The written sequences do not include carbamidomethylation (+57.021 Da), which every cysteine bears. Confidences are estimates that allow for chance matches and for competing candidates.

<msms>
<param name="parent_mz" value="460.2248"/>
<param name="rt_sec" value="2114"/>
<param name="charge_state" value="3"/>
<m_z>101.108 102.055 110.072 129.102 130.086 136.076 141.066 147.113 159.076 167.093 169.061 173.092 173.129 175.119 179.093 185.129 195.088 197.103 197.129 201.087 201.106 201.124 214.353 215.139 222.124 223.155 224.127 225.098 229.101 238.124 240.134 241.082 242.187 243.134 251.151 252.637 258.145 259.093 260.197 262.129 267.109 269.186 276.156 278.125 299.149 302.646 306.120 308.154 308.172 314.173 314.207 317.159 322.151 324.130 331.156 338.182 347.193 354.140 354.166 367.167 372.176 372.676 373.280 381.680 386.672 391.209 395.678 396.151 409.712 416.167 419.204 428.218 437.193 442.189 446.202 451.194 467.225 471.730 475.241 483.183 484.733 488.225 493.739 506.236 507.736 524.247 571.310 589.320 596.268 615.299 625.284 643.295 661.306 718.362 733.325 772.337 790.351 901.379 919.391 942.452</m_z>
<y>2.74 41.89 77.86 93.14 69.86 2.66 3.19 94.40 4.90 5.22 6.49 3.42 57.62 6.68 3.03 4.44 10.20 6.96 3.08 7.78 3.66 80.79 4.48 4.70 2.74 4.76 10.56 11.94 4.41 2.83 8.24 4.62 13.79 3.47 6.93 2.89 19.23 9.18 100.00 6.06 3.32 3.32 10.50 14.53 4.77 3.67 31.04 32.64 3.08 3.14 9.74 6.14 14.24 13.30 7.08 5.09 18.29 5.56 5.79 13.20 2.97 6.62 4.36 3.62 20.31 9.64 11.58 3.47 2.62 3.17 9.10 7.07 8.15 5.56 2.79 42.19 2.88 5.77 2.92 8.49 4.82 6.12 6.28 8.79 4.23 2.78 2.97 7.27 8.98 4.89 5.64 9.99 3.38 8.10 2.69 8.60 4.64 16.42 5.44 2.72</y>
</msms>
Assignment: EGHLSHEEIAEK
Certainty: firm, 99%
Next best: none
Modified residues: none
Calculated monoisotopic mass: 1377.6525 Da
Error: +0.1 ppm
Explained intensity: 73%
Bonds covered: 9 of 11
Species: Staphylococcus aureus
Measured neutral mass: 1377.653 Da
Fragment ions: immonium K (101.11) | a1+ (102.06) | immonium H (110.07) | y1-H2O+ (129.10) | y1-NH3+ (130.09) | y1+ (147.11) | a2+ (159.08) | int(GH-CO) (167.09) | b2-H2O+ (169.06) | int(AE-CO) (173.09) | int(LS-CO) (173.13) | int(IA) (185.13) | int(GH) (195.09) | int(SH-CO) (197.10) | int(AE) (201.09) | int(LS) (201.12) | int(EI-CO) (215.14) | int(HL-CO) (223.16) | int(SH) (225.10) | int(EE-H2O) (241.08) | int(EI) (243.13) | int(HL) (251.15) | y2-H2O+ (258.15) | int(EE) (259.09) | int(HE) (267.11) | y2+ (276.16) | b3-H2O+ (306.12) | int(GHL) (308.17) | int(EIA) (314.17) | b6-H2O++ (322.15) | b3+ (324.13) | b6++ (331.16) | int(HLS) (338.18) | y3+ (347.19) | int(SHE) (354.14) | int(EEI-H2O) (354.17) | int(EEI) (372.18) | b7-H2O++ (386.67) | b7++ (395.68) | int(HEE) (396.15) | b4-H2O+ (419.20) | y7++ (428.22) | b8-H2O++ (451.19) | int(LSHE) (467.23) | y8++ (471.73) | int(HLSH) (475.24) | int(SHEE) (483.18) | b5-H2O+ (506.24) | b9-H2O++ (507.74) | b5+ (524.25) | y5-H2O+ (571.31) | y5+ (589.32) | b6-H2O+ (643.30) | b6+ (661.31) | y6+ (718.36) | b7-H2O+ (772.34) | b7+ (790.35) | b8-H2O+ (901.38) | b8+ (919.39) | y8+ (942.45)

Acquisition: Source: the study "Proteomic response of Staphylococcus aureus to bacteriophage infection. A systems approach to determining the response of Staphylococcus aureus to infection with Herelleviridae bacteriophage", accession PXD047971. The material is from Staphylococcus aureus. Experimental condition: strain: SA191REV (sequence type 239); material: cells; medium: LB. Protein cleavage by trypsin. Instrument = Q Exactive HF.